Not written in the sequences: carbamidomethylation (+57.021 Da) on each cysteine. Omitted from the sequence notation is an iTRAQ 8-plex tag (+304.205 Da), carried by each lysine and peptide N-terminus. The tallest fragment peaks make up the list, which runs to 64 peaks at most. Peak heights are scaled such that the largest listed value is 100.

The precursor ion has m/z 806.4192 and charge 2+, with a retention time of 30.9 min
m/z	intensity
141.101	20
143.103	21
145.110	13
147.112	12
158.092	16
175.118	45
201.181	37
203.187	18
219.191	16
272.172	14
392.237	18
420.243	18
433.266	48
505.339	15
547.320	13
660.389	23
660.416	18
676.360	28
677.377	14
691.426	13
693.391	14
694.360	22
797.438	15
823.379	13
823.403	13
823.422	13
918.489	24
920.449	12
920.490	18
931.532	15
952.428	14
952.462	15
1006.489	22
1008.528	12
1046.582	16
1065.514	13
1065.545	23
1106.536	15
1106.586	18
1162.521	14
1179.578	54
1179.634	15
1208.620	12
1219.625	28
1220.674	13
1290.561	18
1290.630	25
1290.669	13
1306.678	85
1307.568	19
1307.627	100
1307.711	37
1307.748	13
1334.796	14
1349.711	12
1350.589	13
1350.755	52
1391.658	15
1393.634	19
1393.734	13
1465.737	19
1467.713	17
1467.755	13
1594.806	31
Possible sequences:
1. QNLEETMSSLR (firm, 99%)
Elemental formula: C59[13C]7H114N19[15N]O24S
Theoretical neutral mass: 1610.8241 Da
Explained intensity: 29%
Bond coverage: 6 of 10
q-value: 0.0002
Precursor neutral mass: 1610.824 Da
Assigned peaks:
141.101	20	unassigned
143.103	21	unassigned
145.110	13	unassigned
147.112	12	unassigned
158.092	16	y1-NH3
175.118	45	y1
201.181	37	unassigned
203.187	18	unassigned
219.191	16	unassigned
272.172	14	unassigned
392.237	18	unassigned
420.243	18	unassigned
433.266	48	b1
505.339	15	unassigned
547.320	13	b2
660.389	23	b3
660.416	18	unassigned
676.360	28	unassigned
677.377	14	unassigned
691.426	13	unassigned
693.391	14	unassigned
694.360	22	y6
797.438	15	unassigned
823.379	13	unassigned
823.403	13	y7
823.422	13	unassigned
918.489	24	b5
920.449	12	unassigned
920.490	18	unassigned
931.532	15	unassigned
952.428	14	y8
952.462	15	unassigned
1006.489	22	unassigned
1008.528	12	unassigned
1046.582	16	unassigned
1065.514	13	y9
1065.545	23	unassigned
1106.536	15	unassigned
1106.586	18	unassigned
1162.521	14	y10-NH3
1179.578	54	y10
1179.634	15	unassigned
1208.620	12	unassigned
1219.625	28	unassigned
1220.674	13	unassigned
1290.561	18	unassigned
1290.630	25	unassigned
1290.669	13	unassigned
1306.678	85	unassigned
1307.568	19	unassigned
1307.627	100	b9-NH3
1307.711	37	unassigned
1307.748	13	unassigned
1334.796	14	unassigned
1349.711	12	unassigned
1350.589	13	unassigned
1350.755	52	unassigned
1391.658	15	unassigned
1393.634	19	unassigned
1393.734	13	unassigned
1465.737	19	unassigned
1467.713	17	unassigned
1467.755	13	unassigned
1594.806	31	unassigned

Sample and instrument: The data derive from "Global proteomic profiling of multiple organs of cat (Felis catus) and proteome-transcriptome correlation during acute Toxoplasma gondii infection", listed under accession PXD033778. This sample is of Felis catus origin. Sample details: time: 7 days post-infection. Proteins were proteolysed with trypsin. The mass spectrometer used for acquisition was TripleTOF 5600.